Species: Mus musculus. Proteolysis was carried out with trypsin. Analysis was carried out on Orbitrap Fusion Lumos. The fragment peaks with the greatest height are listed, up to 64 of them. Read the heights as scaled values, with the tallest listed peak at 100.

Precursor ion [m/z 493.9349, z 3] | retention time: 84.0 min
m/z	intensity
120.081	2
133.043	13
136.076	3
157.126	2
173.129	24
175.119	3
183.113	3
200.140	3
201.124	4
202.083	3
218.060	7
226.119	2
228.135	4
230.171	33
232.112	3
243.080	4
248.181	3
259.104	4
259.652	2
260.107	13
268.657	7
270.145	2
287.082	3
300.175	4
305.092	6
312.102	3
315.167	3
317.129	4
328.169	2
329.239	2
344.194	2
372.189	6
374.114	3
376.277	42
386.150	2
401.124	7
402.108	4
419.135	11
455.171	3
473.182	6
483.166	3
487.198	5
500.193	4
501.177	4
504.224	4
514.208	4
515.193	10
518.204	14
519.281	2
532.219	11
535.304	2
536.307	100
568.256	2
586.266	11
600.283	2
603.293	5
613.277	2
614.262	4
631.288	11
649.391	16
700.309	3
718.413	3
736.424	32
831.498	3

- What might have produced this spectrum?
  {"VC(+57.02)GSNLLSIC(+57.02)K(+229.16)": "99%"}

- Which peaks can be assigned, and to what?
  536.31 y2, 376.28 y1, 230.17 tag ion, 736.42 y4, 173.13 LS-CO internal, 649.39 y3, 518.20 b5, 133.04 immonium C(cam), 260.11 b2, 419.14 C(+57.02)GSN internal, 631.29 b6, 268.66 y2++, 218.06 C(+57.02)G internal, 305.09 C(+57.02)GS internal, 372.19 GSNL internal, 603.29 a6, 259.10 GSN internal, 317.13 b3, 614.26 b6-NH3, 201.12 LS internal, 500.19 b5-H2O, 228.14 NL internal, 501.18 b5-NH3, 287.08 C(+57.02)GS-H2O internal, 232.11 a2, 202.08 SN internal, 183.11 LS-H2O internal, 200.14 NL-CO internal, 315.17 SNL internal, 831.50 y5-H2O, 718.41 y4-H2O, 613.28 b6-H2O, 519.28 y2-NH3, 386.15 b4-H2O

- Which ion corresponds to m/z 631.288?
  m/z 631.288 corresponds to b6, i.e. the first 6 residues (VCGSNL), charge 1+.

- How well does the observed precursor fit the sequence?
  The m/z should be 493.9335 in theory, so the error is +2.7 ppm.

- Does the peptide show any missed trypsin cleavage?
  None were missed.